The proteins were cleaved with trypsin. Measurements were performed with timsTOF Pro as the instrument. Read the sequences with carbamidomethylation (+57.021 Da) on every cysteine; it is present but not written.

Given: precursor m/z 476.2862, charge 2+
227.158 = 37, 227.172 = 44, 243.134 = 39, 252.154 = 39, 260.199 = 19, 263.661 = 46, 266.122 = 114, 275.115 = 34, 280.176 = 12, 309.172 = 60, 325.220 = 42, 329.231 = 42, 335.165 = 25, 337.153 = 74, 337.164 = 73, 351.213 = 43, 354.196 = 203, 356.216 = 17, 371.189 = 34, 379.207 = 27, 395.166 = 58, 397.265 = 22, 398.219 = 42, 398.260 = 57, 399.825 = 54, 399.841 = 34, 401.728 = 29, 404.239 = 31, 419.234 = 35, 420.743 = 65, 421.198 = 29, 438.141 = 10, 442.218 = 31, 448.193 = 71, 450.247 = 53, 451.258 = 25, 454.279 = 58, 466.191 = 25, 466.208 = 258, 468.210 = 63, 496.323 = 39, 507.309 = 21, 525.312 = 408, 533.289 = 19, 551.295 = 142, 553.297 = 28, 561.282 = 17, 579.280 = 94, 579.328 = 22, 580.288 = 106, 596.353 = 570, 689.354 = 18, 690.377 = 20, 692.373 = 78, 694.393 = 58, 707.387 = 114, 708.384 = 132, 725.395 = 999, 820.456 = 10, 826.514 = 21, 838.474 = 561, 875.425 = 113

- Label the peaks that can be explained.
  227.172 b2; 243.134 internal-LE; 260.199 y2; 337.164 internal-AAGH; 354.196 y7-H2O^2; 356.216 b3; 379.207 internal-AGHL; 454.279 y4; 525.312 y5; 579.328 y6-NH3; 596.353 y6; 692.373 b7; 707.387 y7-H2O; 725.395 y7; 820.456 y8-H2O; 838.474 y8

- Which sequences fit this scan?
    LLEAAGHLK (confident)